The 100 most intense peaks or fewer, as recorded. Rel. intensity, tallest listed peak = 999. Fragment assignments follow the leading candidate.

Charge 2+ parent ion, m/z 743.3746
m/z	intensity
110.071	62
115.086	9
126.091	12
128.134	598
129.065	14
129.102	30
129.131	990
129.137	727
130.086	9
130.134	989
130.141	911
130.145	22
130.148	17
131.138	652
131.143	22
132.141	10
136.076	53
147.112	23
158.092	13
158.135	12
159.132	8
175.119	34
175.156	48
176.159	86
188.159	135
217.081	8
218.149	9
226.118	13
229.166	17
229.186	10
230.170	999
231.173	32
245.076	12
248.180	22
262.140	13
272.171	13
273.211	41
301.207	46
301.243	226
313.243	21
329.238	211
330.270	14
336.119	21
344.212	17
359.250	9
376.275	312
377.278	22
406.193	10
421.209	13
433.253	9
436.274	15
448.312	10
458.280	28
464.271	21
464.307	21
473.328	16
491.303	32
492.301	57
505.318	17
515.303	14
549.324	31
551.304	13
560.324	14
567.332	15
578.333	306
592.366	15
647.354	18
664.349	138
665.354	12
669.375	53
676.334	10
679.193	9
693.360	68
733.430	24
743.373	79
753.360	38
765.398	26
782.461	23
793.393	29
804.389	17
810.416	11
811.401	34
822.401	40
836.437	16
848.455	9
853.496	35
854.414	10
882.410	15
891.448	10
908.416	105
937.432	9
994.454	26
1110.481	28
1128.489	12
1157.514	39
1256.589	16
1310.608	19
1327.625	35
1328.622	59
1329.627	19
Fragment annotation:
mz,ion
376.28,y1
491.30,y2
578.33,y3
693.36,y4
822.40,y5
937.43,y6
994.45,y7
1157.51,y8
329.24,b1
492.30,b2
549.32,b3
664.35,b4
793.39,b5
908.42,b6
1110.48,b8
359.25,y1-NH3
560.32,y3-H2O
676.33,y4-NH3
804.39,y5-H2O
301.24,a1
464.31,a2
765.40,a5
743.37,p 2+
217.08,internal-DE-CO
245.08,internal-DE
336.12,internal-YGD
136.08,imm Y
230.17,intact tag
128.13,tag reporter
129.13,tag reporter
129.14,tag reporter
130.13,tag reporter
130.14,tag reporter
130.15,tag reporter
130.15,tag reporter
131.14,tag reporter
131.14,tag reporter
132.14,tag reporter isotope
231.17,intact tag isotope
377.28,y1 isotope
665.35,b4 isotope
ID: [TMT6plex]-VYGDEN[Deamidated]SDK[TMT6plex] (0.99)
Formula: C58[13C]8H102N12[15N]2O24 | Backbone bonds with an ion: 8 of 8 | Species: Homo sapiens | Neutral mass: 1484.735 Da | Order not fixed by the main ion series: none

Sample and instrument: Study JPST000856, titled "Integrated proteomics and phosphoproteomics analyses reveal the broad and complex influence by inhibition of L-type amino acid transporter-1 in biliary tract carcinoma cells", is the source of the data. The sample comes from Homo sapiens. Sample conditions: strain: KKU-100; material: biliary tract cancer cells; extract: whole proteome. Proteolytic enzyme: trypsin. Instrument used: Q Exactive.